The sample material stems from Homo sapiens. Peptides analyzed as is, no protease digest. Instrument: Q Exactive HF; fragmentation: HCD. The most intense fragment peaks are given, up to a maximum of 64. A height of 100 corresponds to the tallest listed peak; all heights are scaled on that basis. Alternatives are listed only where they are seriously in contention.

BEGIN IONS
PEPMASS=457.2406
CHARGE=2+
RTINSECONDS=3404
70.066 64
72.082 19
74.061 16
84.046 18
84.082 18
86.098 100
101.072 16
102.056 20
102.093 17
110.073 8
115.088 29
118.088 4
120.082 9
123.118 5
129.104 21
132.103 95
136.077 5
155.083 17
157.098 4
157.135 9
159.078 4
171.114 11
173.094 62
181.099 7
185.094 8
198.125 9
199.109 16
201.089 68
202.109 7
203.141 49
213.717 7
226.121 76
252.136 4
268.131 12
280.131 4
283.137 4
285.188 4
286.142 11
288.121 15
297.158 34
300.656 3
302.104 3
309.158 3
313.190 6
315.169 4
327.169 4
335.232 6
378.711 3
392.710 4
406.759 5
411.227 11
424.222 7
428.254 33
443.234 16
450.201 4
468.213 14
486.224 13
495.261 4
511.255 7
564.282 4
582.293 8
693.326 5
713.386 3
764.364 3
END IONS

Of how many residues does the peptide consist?
9 residues long.

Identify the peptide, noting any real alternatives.
AESPTPQAL
Confidence in the match: 99%

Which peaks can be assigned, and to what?
ion	m/z
immonium P	70.066
immonium T	74.061
immonium E-H2O	84.046
immonium L/I	86.098
immonium Q	101.072
immonium E	102.056
y1	132.103
internal SP-CO	157.098
internal PT-CO	171.114
a2	173.094
internal PT-H2O	181.099
internal SP	185.094
internal PQ-CO	198.125
internal PT	199.109
b2	201.089
y2	203.141
internal PQ	226.121
internal SPT-H2O	268.131
internal SPT	286.142
b3	288.121
internal PQA	297.158
internal TPQ-H2O	309.158
y3-H2O	313.190
internal TPQ	327.169
y4-NH3	411.227
internal PTPQ	424.222
y4	428.254
b5-H2O	468.213
b5	486.224
internal PTPQA	495.261
b7-H2O	693.326
y7	713.386
b8-H2O	764.364

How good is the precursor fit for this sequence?
A theoretical m/z of 457.2349 puts the error at +12.5 ppm.